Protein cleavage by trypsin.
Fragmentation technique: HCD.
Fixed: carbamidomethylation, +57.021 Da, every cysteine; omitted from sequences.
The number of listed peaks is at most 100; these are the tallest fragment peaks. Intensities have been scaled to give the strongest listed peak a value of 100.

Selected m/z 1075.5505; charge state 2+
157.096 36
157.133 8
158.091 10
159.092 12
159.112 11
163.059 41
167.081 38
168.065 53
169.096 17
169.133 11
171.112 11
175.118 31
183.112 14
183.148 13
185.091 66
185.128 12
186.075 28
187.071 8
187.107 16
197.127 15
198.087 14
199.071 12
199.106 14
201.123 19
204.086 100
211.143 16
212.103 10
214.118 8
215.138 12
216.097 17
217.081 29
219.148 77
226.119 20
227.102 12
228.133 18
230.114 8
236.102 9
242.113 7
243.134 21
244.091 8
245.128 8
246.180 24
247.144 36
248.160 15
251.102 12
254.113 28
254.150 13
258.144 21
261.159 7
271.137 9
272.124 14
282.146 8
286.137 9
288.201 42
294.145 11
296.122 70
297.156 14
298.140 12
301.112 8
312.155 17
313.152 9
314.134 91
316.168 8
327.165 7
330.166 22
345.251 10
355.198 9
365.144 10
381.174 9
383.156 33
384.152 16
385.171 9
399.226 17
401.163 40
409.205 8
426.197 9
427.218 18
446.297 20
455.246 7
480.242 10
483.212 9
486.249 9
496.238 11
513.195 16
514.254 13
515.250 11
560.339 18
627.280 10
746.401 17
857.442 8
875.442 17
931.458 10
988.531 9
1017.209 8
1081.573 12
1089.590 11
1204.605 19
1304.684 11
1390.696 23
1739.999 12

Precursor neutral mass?
First m/z − 1.00728, then × 2: 2149.086 Da.

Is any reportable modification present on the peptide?
None to report.

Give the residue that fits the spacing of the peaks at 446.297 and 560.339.
They sit 114.042 apart, and that matches asparagine (N) (residue mass 114.043).

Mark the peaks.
{"246.180": "y2 +VK", "345.251": "y3 +V", "446.297": "y4 +T", "560.339": "y5 +N", "746.401": "y7 +GE", "875.442": "y8 +E", "988.531": "y9 +I", "1089.590": "y10 +T", "1204.605": "y11 +D", "1390.696": "y13 +SV", "247.144": "b2 +FV", "857.442": "y8-H2O", "316.168": "b3-H2O", "219.148": "a2"}

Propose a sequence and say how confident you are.
FVSPSEISVDTIEGENTVVK
Confidence in the match: secure, 99%